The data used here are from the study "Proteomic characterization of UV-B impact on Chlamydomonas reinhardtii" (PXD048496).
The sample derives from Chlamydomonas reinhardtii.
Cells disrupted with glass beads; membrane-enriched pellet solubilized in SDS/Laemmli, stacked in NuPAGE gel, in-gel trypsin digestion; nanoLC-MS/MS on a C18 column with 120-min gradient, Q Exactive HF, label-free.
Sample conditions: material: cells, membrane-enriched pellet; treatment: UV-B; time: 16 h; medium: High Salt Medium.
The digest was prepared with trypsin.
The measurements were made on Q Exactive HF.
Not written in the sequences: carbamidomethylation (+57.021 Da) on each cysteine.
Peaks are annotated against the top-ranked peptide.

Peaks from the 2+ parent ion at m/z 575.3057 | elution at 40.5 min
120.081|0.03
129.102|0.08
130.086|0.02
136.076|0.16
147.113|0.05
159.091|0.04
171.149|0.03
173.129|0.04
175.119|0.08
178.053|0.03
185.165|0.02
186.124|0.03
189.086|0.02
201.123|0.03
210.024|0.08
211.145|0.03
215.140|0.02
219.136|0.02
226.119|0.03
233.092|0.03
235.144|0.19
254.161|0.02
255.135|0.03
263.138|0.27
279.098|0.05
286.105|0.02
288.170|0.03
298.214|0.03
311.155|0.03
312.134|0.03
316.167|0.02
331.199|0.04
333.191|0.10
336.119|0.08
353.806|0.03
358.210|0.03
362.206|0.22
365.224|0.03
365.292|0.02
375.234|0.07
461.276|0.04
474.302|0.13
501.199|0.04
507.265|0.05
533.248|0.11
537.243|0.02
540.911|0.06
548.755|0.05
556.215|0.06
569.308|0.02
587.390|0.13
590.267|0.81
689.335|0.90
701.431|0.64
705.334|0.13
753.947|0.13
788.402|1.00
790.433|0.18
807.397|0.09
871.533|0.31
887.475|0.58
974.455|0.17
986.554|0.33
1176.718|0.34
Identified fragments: {"y8+": 788.402, "y7+": 689.335, "y6+": 590.267, "y9+": 887.475, "b2+": 263.138, "b3+": 362.206, "a2+": 235.144, "Imm-Y": 136.076, "y5+": 533.248, "y1+": 175.119, "b4+": 461.276, "Imm-F": 120.081, "int VVV": 298.214}
Call: VYVVVGGFD(-18.01)GR
Confidence: fairly confident, 85%
PTMs: dehydration on D9
Formula: C54H80N14O14
Matched intensity: 52%
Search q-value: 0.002
Neutral mass: 1148.597 Da
Residues whose order the peaks leave open: V1-Y2, G7-G10